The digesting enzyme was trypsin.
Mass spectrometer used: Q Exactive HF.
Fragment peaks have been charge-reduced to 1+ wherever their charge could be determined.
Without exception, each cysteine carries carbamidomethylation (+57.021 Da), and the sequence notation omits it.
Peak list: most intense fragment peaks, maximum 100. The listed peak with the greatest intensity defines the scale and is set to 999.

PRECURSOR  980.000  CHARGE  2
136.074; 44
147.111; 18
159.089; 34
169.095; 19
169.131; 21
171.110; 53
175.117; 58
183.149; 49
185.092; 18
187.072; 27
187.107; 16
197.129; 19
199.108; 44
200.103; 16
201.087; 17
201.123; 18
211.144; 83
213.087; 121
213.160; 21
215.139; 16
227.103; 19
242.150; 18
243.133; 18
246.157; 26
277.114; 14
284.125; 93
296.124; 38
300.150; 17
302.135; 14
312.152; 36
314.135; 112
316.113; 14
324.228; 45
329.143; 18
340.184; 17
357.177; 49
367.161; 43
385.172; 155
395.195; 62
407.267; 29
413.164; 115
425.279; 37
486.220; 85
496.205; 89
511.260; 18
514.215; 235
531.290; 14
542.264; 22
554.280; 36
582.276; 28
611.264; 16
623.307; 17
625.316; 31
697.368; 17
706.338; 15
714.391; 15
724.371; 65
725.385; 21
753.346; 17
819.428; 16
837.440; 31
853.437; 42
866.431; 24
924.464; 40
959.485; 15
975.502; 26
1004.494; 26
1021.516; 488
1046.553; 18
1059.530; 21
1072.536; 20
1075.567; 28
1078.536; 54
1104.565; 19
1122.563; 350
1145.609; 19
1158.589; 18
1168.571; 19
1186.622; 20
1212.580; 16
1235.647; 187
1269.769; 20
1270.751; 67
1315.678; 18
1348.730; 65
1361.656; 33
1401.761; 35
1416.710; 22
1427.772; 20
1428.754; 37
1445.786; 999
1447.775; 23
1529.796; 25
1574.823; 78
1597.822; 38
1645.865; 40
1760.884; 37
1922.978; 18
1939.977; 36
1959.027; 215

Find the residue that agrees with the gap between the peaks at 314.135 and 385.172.
The gap is 71.037, which matches alanine (A), residue mass 71.037.

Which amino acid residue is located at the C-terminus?
The residue is arginine (R).

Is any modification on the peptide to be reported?
No, there is none to report.

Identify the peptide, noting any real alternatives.
TPDAEPLLTPAEVATMFR
Conf.: 0.99

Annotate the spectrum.
a2 (171.11) | y1 (175.12) | internal PL-CO (183.15) | internal PD-CO (185.09) | internal DA (187.07) | internal LT-H2O (197.13) | b2 (199.11) | internal AE (201.09) | internal PL (211.14) | internal PD (213.09) | internal LT (215.14) | internal EP (227.10) | internal PDA (284.13) | b3-H2O (296.12) | b3 (314.14) | internal DAE (316.11) | internal PLL (324.23) | a4 (357.18) | b4-H2O (367.16) | b4 (385.17) | internal PLLT (425.28) | a5 (486.22) | b5-H2O (496.21) | y9^2+ (511.26) | b5 (514.22) | y4 (554.28) | b6 (611.26) | internal PDAEPL (623.31) | y5 (625.32) | b7-H2O (706.34) | y13-H2O^2+ (714.39) | b8-H2O (819.43) | b8 (837.44) | y8 (924.46) | y9-NH3 (1004.49) | y9 (1021.52) | y10 (1122.56) | y11 (1235.65) | y12 (1348.73) | y13-H2O (1427.77) | y13-NH3 (1428.75) | y13 (1445.79) | y14 (1574.82) | y15 (1645.87) | y16 (1760.88)